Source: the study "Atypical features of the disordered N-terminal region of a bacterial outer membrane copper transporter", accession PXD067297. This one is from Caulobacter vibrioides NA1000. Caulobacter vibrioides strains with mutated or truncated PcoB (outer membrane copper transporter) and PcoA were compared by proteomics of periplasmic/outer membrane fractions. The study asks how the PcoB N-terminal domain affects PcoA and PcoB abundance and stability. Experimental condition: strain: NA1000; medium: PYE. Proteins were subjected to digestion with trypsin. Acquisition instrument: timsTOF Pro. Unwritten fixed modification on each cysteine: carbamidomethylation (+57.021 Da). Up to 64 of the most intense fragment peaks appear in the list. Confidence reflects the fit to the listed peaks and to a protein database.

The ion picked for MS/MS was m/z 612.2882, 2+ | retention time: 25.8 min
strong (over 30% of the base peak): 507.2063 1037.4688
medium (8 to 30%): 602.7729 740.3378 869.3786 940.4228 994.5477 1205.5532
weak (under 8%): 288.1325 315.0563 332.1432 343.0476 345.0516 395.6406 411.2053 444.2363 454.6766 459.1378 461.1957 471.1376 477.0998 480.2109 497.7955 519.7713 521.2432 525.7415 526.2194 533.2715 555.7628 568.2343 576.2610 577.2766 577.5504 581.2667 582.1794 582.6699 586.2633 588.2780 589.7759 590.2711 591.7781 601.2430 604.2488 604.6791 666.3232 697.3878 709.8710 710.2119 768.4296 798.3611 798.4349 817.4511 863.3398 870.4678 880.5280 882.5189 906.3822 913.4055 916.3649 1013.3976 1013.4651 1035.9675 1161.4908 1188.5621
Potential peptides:
1. SVPAEYVGMDR, firm, 99%
Modifications: none
Formula: C52H82N14O18S
Error: -2.8 ppm
Backbone bonds with an ion: 5 of 10
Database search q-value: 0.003
Protein: Valine--tRNA ligase (valS, Q9A8N3)
Taxon: Caulobacter vibrioides
Precursor neutral mass: 1222.562 Da
Cleavage: one end was not made by the enzyme
Peak identities: y5 = 577.2766; y6 = 740.3378; y7 = 869.3786; y8 = 940.4228; y9 = 1037.4688